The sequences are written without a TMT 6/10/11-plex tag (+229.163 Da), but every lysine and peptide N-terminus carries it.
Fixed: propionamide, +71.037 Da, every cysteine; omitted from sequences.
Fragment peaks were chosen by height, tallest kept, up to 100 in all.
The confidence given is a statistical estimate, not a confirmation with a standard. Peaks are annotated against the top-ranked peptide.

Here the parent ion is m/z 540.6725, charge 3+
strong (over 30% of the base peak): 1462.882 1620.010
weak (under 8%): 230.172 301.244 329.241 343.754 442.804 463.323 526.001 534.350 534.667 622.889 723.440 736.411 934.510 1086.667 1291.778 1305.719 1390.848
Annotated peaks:
- cleaved tag, 230.17
- a1+, 301.24
- b1+, 329.24
- b2++, 343.75
- b4++, 442.80
- y3+, 534.35
- precursor-H2O+++, 534.67
- y5+, 736.41
- y7+, 934.51
- b6+, 1086.67
- y8+, 1291.78
- precursor+, 1620.01
Top candidate: VKPTSDASK (fairly high, 90%)
Modified residues: only the fixed ones; Monoisotopic mass: 1618.9863 Da; Mass error: +5.8 ppm; Cleavages seen: 4 of 8; Protein's organism: Mus musculus; Observed mass: 1618.996 Da; Residues whose order the peaks leave open: P3-T4, S5-D6, A7-K9

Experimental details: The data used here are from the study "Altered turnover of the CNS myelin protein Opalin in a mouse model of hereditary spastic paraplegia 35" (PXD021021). The sample under study is from Mus musculus. The sample: material: brain myelin; mixed conditions: wild type and FA2H knockout at 6, 13 and 17 months. Protein digestion was performed with trypsin. The measurements were made on LTQ Orbitrap Velos. Multiply charged fragments may be listed at their singly charged m/z, since the data were charge-deconvoluted.